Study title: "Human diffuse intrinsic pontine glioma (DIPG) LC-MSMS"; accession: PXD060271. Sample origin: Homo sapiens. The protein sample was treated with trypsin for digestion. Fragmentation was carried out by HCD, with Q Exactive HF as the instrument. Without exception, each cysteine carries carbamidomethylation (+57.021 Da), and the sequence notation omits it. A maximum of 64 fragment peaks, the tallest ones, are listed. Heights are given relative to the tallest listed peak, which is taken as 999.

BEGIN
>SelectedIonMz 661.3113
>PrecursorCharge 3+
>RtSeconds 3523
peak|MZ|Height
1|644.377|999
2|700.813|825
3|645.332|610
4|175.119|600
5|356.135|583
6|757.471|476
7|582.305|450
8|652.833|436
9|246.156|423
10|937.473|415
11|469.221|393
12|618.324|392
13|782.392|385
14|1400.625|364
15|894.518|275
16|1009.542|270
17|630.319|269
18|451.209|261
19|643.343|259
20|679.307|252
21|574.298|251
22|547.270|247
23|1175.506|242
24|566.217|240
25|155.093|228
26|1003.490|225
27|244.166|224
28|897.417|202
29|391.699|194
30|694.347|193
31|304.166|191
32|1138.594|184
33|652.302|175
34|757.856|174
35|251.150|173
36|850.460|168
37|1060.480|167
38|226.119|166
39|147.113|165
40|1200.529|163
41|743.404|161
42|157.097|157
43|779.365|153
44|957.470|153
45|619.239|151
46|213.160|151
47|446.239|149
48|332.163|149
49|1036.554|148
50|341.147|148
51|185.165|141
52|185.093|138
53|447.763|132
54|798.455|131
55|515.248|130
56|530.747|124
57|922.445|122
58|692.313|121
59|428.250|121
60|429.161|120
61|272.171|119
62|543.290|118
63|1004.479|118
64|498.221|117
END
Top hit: HW(+31.99)ILPQDYDHAQAEAR (90%)
Calculated monoisotopic mass: 1980.9078 Da
Bond coverage: 12 of 15
Protein match: Reticulocalbin-1 (RCN1, Q15293)
Location: 271-286
Neutral mass: 1980.912 Da
Fragment ions: 175.119 (y1); 226.119 (PQ internal); 246.156 (y2); 304.166 (W(+31.99)I-CO internal); 332.163 (W(+31.99)I internal); 341.147 (PQD internal); 356.135 (b2); 391.699 (y7^2); 446.239 (y4); 451.209 (b3-H2O); 469.221 (b3); 530.747 (y9^2); 574.298 (y5); 582.305 (b4); 619.239 (PQDYD internal); 645.332 (y6); 700.813 (y12^2); 782.392 (y7); 897.417 (y8); 922.445 (b7); 1060.480 (y9); 1175.506 (y10); 1200.529 (b9); 1400.625 (y12)